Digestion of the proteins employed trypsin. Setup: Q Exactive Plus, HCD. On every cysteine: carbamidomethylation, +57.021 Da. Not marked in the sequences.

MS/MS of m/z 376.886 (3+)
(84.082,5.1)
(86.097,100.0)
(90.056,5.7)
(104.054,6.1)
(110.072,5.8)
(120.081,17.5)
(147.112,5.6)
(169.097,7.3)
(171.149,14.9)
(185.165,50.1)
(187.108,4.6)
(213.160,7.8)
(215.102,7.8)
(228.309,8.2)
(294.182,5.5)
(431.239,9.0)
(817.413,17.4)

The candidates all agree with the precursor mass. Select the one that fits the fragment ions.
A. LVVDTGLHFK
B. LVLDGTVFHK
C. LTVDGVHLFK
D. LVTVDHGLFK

A fits best. Matched b and y ions stand at 5 for A, 3 for B, 2 for C and 3 for D.

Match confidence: confident
Fragment annotation:
147.112 y1
294.182 y2
431.239 y3
817.413 y7
213.160 b2
185.165 a2
187.108 internal VD-28
215.102 internal VD
84.082 K-17 immonium
86.097 L/I immonium
110.072 H immonium
120.081 F immonium